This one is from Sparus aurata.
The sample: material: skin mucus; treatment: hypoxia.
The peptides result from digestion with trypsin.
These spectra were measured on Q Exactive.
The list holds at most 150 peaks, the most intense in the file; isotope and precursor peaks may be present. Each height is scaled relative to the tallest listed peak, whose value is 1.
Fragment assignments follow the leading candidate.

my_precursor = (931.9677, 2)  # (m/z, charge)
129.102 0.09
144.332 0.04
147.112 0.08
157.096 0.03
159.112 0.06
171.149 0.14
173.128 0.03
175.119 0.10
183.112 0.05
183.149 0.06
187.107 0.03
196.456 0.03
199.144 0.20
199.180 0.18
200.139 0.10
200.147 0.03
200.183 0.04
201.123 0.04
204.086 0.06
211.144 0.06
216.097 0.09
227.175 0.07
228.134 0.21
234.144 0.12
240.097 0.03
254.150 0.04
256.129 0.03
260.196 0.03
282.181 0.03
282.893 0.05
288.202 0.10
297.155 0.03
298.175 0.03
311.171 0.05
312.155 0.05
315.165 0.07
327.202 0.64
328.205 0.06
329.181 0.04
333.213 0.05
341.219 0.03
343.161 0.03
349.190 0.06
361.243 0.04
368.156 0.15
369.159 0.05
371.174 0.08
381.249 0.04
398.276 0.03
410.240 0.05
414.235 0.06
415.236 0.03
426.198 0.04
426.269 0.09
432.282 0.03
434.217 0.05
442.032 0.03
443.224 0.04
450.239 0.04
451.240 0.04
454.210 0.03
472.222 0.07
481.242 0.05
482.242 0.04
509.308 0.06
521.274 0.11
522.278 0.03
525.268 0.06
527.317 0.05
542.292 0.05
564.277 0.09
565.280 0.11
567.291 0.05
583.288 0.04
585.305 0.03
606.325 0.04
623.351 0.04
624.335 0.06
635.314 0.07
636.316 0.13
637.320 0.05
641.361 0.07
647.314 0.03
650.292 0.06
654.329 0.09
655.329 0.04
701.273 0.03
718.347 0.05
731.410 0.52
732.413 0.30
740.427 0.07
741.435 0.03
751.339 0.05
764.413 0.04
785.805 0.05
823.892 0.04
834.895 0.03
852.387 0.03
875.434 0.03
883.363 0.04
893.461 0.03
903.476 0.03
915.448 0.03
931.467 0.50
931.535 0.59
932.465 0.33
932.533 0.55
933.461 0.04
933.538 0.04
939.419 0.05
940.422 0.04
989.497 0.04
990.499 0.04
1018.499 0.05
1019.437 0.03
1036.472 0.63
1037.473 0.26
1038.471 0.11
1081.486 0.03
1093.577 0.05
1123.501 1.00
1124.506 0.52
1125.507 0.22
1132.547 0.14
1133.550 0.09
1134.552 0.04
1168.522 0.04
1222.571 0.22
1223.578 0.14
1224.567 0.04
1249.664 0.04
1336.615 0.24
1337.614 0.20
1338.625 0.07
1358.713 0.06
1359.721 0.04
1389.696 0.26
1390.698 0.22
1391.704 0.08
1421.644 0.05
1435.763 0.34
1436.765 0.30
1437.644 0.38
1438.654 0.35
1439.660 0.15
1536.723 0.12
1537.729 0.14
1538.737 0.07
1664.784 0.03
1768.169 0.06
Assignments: y10 at 1123.501 | b3 at 327.202 | y9 at 1036.472 | y10+i at 1124.506 | y9+i at 1037.473 | y12 at 1336.615 | y11 at 1222.571 | y10+2i at 1125.507 | int. VQ at 228.134 | b2 at 199.144 | y12+i at 1337.614 | a2 at 171.149 | y11+i at 1223.578 | y14+i at 1537.729 | y14 at 1536.723 | y9+2i at 1038.471 | y1 at 175.119 | int. VQ-28 at 200.139 | b4 at 426.269 | int. TN at 216.097 | b6 at 641.361 | int. VTN at 315.165 | b7 at 740.427 | y12+2i at 1338.625 | y14+2i at 1538.737 | int. VS-28 at 159.112 | int. VTNV at 414.235 | y5 at 650.292 | b3+i at 328.205 | b5-18 at 509.308 | b6-17 at 624.335 | b5 at 527.317 | y3 at 434.217 | int. VT-18 at 183.112 | y6 at 751.339 | y8 at 939.419 | int. QVT-18 at 311.171 | int. VT at 201.123 | b6-18 at 623.351 | int. QVT at 329.181 | y15-18^2 at 823.892 | y8+i at 940.422 | int. QVTN at 443.224 | int. VT-28 at 173.128 | b7+i at 741.435 | b2+i at 200.147 | int. VS at 187.107 | int. VTN-18 at 297.155 | y9-17 at 1019.437 | y15 at 1664.784 | a4 at 398.276 | int. VTNV+i at 415.236 | y7 at 852.387
Possible peptides: {"VVQVTNVSPSTTSEQMR": "confident"}
Formula: C76H131N23O29S | Theoretical neutral mass: 1861.9204 Da | Organism: Sparus aurata | Precursor neutral mass: 1861.921 Da